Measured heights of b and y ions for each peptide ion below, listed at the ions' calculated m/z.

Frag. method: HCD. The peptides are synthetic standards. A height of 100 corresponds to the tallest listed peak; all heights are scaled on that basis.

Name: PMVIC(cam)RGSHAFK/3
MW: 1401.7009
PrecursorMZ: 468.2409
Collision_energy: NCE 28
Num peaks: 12
147.113 17 y1
229.101 14 b2
294.181 10 y2
328.169 3 b3
365.218 3 y3
481.735 2 y8^2
519.752 14 b9^2
538.277 24 y9^2
555.271 16 b10^2
587.811 73 y10^2
628.805 6 b11^2
653.331 100 y11^2

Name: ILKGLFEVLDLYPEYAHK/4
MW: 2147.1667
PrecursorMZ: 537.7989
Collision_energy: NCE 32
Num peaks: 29
147.113 7 y1
227.175 9 b2
284.172 11 y2
355.209 6 y3
355.270 1 b3
372.687 38 y6^2
401.247 7 b7^2
412.292 3 b4
416.880 2 y10^3
450.781 5 b8^2
454.219 11 y7^2
507.323 1 b9^2
510.761 3 y8^2
518.272 13 y4
525.376 5 b5
564.837 10 b10^2
568.275 5 y9^2
621.379 1 b11^2
624.817 7 y10^2
647.315 9 y5
672.444 7 b6
744.367 100 y6
801.487 22 b7
900.555 12 b8
907.431 15 y7
1020.515 4 y8
1128.666 11 b10
1135.542 4 y9
1248.626 1 y10

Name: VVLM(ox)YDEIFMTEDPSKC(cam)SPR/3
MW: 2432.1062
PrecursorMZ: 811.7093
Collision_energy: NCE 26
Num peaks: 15
175.119 15 y1
199.144 100 b2
312.228 39 b3
416.211 7 y7^2
459.264 7 b4
727.824 6 y12^2
831.414 32 y7
848.887 16 y14^2
906.401 17 y15^2
957.947 18 b16^2
987.932 55 y16^2
1037.962 45 b17^2
1061.450 57 y17^2
1117.992 91 y18^2
1167.526 15 y19^2

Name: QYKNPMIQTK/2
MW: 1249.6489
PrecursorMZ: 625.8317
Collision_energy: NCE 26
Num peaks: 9
147.113 85 y1
248.160 100 y2
376.219 75 y3
489.303 52 y4
502.255 17 b8^2
717.396 85 y6
831.439 45 y7
959.534 14 y8
1003.503 16 b8

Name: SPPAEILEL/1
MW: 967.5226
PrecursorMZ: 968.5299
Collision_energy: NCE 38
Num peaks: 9
132.102 2 y1
185.092 100 b2
282.145 55 b3
353.182 53 b4
482.225 96 b5
595.309 44 b6
708.393 9 b7
837.435 4 b8
881.498 10 y8

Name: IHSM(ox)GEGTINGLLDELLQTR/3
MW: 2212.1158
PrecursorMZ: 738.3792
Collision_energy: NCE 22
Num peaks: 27
175.119 13 y1
243.112 10 b4^2
276.167 52 y2
404.225 66 y3
437.735 7 y7^2
494.277 20 y8^2
517.309 80 y4
528.743 9 b10^2
557.253 46 b11^2
579.330 9 y10^2
613.795 67 b12^2
630.393 33 y5
636.351 13 y11^2
670.337 40 b13^2
727.851 28 b14^2
759.436 34 y6
792.372 35 b15^2
829.351 18 b8
848.914 42 b16^2
874.463 100 y7
905.456 17 b17^2
942.435 16 b9
969.485 24 b18^2
987.547 80 y8
1113.499 9 b11
1157.652 10 y10
1226.583 16 b12

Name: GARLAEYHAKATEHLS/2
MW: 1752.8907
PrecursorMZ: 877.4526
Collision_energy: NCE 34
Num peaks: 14
110.071 64 imm. H
129.066 10 b2
285.167 23 b3
356.193 63 y3
584.815 21 b11^2
598.331 44 b6
699.860 26 b13^2
761.394 31 b7
768.389 100 b14^2
824.931 97 b15^2
898.453 30 b8
969.490 51 b9
1097.585 34 b10
1398.712 28 b13

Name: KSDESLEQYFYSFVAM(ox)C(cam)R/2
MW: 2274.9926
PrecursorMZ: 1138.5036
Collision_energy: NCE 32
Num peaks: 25
175.119 32 y1
216.134 7 b2
331.161 61 b3
335.150 32 y2
460.204 46 b4
482.185 37 y3
547.236 32 b5
553.222 100 y4
652.291 42 y5
660.320 81 b6
789.362 87 b7
799.359 35 y6
886.391 90 y7
917.421 65 b8
1049.454 80 y8
1080.484 61 b9
1196.523 93 y9
1227.553 41 b10
1359.586 61 y10
1390.616 18 b11
1477.648 6 b12
1487.645 40 y11
1616.687 10 y12
1723.785 6 b14
1729.771 7 y13

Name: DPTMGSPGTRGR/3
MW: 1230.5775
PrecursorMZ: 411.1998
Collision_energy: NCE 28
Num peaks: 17
175.119 2 y1
213.087 9 b2
232.140 1 y2
273.659 1 y5^2
314.135 11 b3
322.185 14 y6^2
365.701 9 y7^2
388.242 1 y3
394.212 100 y8^2
445.175 1 b4
459.732 82 y9^2
510.256 92 y10^2
546.311 1 y5
558.783 4 y11^2
643.363 2 y6
730.395 1 y7
787.417 1 y8

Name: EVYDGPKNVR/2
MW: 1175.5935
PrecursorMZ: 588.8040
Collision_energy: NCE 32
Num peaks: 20
175.119 10 y1
229.118 26 b2
274.187 5 y2
307.193 4 y5^2
335.703 67 y6^2
388.230 11 y3
392.182 1 b3
393.217 21 y7^2
474.749 86 y8^2
507.209 3 b4
516.325 6 y4
524.283 19 y9^2
564.230 1 b5
613.378 25 y5
670.399 100 y6
785.426 52 y7
903.421 1 b8
948.490 67 y8
1002.489 1 b9
1047.558 1 y9